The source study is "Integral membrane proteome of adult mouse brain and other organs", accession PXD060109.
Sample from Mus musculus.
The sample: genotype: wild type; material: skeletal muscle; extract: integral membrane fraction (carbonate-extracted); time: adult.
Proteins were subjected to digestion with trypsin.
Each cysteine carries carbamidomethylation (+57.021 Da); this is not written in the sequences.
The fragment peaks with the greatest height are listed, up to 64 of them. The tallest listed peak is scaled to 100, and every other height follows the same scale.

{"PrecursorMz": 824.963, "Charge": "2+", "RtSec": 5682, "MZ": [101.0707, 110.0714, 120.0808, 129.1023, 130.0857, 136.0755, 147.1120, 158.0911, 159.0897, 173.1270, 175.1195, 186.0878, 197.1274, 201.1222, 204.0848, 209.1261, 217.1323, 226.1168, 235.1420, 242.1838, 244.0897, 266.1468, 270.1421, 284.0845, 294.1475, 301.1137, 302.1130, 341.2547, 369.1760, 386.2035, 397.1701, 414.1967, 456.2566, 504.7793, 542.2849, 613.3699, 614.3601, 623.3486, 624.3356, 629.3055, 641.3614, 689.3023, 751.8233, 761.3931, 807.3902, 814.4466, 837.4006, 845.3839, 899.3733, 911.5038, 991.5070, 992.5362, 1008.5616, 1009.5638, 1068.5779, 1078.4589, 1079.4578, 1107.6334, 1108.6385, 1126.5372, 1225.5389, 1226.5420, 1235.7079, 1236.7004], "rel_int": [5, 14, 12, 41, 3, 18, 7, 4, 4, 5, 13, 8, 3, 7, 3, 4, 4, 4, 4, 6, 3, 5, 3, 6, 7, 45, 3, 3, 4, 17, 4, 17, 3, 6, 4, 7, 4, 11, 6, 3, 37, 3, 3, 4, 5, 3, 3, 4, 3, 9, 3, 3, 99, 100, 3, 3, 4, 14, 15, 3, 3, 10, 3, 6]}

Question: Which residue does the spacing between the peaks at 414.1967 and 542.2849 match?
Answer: The gap equals 128.0882 and corresponds to lysine (K), which has a residue mass of 128.0950.

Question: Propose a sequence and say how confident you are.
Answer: GQDIKVPPPLPQFGR - 99%

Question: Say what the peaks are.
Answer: immonium Q 101.07, immonium F 120.08, a2 158.09, y1 175.12, b2 186.09, internal VP 197.13, internal PQ 226.12, internal IK 242.18, internal QD 244.09, b3-NH3 284.08, b3 301.11, internal IKV 341.25, a4 386.20, b4-NH3 397.17, b4 414.20, y8²⁺ 456.26, y9²⁺ 504.78, b5 542.28, b6-H2O 623.35, b6-NH3 624.34, b6 641.36, y7 814.45, y8 911.50, y9 1008.56, y9 iso1 1009.56, y10 1107.63, y10 iso1 1108.64, y11 1235.71